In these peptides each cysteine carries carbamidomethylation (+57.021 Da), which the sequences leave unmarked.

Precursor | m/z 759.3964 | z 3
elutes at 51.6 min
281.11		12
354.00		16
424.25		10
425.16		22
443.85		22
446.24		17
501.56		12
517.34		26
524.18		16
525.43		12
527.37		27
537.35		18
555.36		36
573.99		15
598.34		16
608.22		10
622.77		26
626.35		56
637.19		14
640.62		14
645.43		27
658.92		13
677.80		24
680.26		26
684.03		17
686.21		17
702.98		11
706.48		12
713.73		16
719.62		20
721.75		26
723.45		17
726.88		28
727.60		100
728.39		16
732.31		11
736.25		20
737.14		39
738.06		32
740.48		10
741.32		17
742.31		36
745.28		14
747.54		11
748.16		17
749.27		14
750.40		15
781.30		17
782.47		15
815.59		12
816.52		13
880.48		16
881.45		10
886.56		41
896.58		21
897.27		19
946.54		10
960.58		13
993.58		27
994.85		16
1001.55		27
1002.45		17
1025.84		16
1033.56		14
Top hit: INEKGDFNDEIDAGIKAGIEK
Confidence: tentative, 50%
Next best: INEKGDFNDEIDAGLKAGIEK - tentative, 50%
Neutral mass: 2275.167 Da
Fragment assignments for the leading candidate:
mz,ion
886.56,y9
737.14,y14 2+
645.43,y6
1001.55,y10
517.34,y5
896.58,y17 2+
446.24,y4
1002.45,y10 M+1
880.48,b16 2+
1033.56,b9
816.52,b15 2+
960.58,y18 2+
501.56,y10 2+
815.59,y8
740.48,y7-H2O

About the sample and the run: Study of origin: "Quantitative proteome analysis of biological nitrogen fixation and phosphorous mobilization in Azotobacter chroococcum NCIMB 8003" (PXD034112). Experimental condition: organism: Azotobacter chroococcum; strain: NCIMB 8003; material: cells. Proteolytic enzyme: trypsin. The instrument in this experiment was Orbitrap Fusion; ions were fragmented by CID. Fragment masses are of low resolution, good to about 0.5 m/z.